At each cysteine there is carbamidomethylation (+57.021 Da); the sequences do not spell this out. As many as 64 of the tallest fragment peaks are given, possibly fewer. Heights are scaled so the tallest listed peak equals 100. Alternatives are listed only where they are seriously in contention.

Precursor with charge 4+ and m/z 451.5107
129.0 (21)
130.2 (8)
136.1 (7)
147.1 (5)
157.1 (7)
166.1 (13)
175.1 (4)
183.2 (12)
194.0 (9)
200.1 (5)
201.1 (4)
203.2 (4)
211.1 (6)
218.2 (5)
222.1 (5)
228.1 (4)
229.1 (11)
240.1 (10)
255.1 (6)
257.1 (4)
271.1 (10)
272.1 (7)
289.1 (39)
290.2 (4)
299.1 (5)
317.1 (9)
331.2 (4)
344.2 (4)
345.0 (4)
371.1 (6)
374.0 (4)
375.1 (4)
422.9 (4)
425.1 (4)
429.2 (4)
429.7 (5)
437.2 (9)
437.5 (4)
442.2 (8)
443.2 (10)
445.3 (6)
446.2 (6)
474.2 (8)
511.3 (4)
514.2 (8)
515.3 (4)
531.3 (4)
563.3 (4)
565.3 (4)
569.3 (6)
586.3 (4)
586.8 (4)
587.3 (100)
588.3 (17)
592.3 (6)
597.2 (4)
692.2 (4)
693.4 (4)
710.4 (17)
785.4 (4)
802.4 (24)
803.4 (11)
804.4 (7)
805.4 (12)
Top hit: KQSLGMVEKPIFNLAK (99%)
Elemental formula: C82H139N21O22S
Calculated mass: 1802.0124 Da
Mass error: +0.7 ppm
Explained intensity: 25%
Protein's organism: Trichodesmium erythraeum
Fragment assignments:
| m/z | ion |
|---|---|
| 802.4 | y(7) |
| 129.0 | y(1)-H2O or b(2)++ |
| 166.1 | y(3)++ |
| 803.4 | y(7) M+1 |
| 229.1 | a(2) or b(4)++ |
| 240.1 | b(2)-NH3 |
| 437.2 | b(8)++ |
| 514.2 | b(5) |
| 445.3 | y(4) |
| 592.3 | y(5) |
| 147.1 | y(1) |
| 218.2 | y(2) |
| 331.2 | y(3) |
| 344.2 | b(3) |
| 257.1 | b(2) |

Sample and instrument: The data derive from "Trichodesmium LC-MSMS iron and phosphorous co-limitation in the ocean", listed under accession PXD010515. Sample: Trichodesmium erythraeum IMS101. Trichodesmium erythraeum IMS101 was grown under replete, iron-limited, phosphorus-limited and Fe/P co-limited conditions. Cell lines had been selected under 380 or 750 ppm CO2 for about 7 years. The study compares label-free proteomes across nutrient and CO2 treatments with three biological replicates each. Recorded for this sample: strain: IMS101. Digestion of the proteins employed trypsin. The instrument in this experiment was Orbitrap Fusion. Low-resolution MS/MS; allow 0.5 m/z on fragment masses.